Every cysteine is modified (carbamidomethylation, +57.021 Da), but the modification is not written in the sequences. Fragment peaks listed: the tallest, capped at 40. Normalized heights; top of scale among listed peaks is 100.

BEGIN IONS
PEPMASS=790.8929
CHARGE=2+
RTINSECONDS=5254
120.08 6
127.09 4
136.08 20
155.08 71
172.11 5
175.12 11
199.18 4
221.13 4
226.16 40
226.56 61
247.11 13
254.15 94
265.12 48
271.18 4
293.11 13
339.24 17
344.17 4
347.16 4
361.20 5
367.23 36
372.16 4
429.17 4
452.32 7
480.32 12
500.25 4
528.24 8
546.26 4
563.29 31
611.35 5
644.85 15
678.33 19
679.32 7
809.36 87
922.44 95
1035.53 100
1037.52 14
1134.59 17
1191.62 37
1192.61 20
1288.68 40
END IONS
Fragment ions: 1035.53 is y8, 922.44 is y7, 254.15 is internal-PGV, 809.36 is y6, 155.08 is internal-PG, 265.12 is a2, 1288.68 is y11, 1191.62 is y10, 367.23 is internal-PGVL, 563.29 is y4, 136.08 is immonium Y, 678.33 is y5, 1134.59 is y9, 644.85 is y11^2, 293.11 is b2, 480.32 is internal-PGVLI, 175.12 is y1, 528.24 is b5-H2O, 361.20 is y2, 611.35 is internal-PGVLIM, 127.09 is internal-PG-CO, 429.17 is b4-H2O, 546.26 is b5, 372.16 is b3-H2O, 344.17 is y2-NH3
Suggested sequence: EYPGVLIMDTTWR (near certain)
Modifications: none
Chemical formula: C72H109N17O21S
Matched intensity: 79%
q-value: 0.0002
Order not fixed by the main ion series: E1-Y2

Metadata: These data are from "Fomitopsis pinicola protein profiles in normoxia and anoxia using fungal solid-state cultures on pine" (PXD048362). The biological material was derived from Fomitopsis pinicola. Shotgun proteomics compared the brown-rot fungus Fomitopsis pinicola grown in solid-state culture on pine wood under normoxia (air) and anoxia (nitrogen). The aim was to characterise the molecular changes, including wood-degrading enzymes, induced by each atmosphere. Digestion was done with trypsin. Spectra from Orbitrap Exploris 480.